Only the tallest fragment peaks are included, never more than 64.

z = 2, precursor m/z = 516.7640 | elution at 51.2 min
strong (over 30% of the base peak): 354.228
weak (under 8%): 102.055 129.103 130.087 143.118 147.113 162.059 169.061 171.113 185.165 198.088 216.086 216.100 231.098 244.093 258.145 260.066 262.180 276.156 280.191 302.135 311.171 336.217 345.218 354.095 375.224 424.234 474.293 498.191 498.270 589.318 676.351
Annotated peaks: 147.113 is y1 | 276.156 is y2 | 375.224 is y3 | 474.293 is y4 | 244.093 is b2 | 129.103 is y1-H2O | 130.087 is y1-NH3 | 258.145 is y2-H2O | 102.055 is a1 | 216.100 is a2
Sequences that fit: {"ENSDLVVEK": 0.90}
Neutral mass: 1031.513 Da | Order not shown by the fragments: E1-N2, S3-L5

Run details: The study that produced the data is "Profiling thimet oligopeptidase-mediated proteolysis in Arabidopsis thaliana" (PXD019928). The sample derives from Arabidopsis thaliana. Recorded for this sample: strain: Col-0; material: leaf (rosette); genotype: wild type; time: 6 weeks; extract: TCA/acetone extract, SCX peptide enrichment. Proteins were digested with trypsin. For these measurements the instrument was Q Exactive HF-X.